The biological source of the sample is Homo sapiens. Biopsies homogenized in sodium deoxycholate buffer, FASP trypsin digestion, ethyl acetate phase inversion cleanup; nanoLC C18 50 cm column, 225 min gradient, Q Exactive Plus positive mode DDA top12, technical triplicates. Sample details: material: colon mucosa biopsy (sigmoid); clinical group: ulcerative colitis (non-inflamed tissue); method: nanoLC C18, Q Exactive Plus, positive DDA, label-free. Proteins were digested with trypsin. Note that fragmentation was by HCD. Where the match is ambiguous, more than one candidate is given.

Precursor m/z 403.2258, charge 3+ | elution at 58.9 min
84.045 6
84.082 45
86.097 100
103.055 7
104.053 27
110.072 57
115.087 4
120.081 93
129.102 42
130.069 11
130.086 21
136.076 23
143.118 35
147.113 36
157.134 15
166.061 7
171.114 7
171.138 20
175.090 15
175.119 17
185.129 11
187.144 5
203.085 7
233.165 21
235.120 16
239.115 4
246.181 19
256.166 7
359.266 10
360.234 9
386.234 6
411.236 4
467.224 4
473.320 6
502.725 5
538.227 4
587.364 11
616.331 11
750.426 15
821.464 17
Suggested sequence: MAALAYNLGKR (0.99)
Elemental formula: C53H90N16O14S | Calculated mass: 1206.6543 Da | Precursor mass error: +1.0 ppm | Source protein: N-acetylneuraminate (7)9-O-acetyltransferase (CASD1, Q96PB1) | Species: Homo sapiens | Observed mass: 1206.656 Da
Explained peaks:
| m/z | ion |
|---|---|
| 86.097 | Imm-L/I |
| 84.082 | Imm-K-NH3 |
| 104.053 | Imm-M |
| 136.076 | Imm-Y |
| 175.119 | y1 |
| 821.464 | y7 |
| 175.090 | a2 |
| 750.426 | y6 |
| 587.364 | y5 |
| 360.234 | y3 |
| 203.085 | b2 |
| 256.166 | int AAL |
| 473.320 | y4 |
| 411.236 | y7^2+ |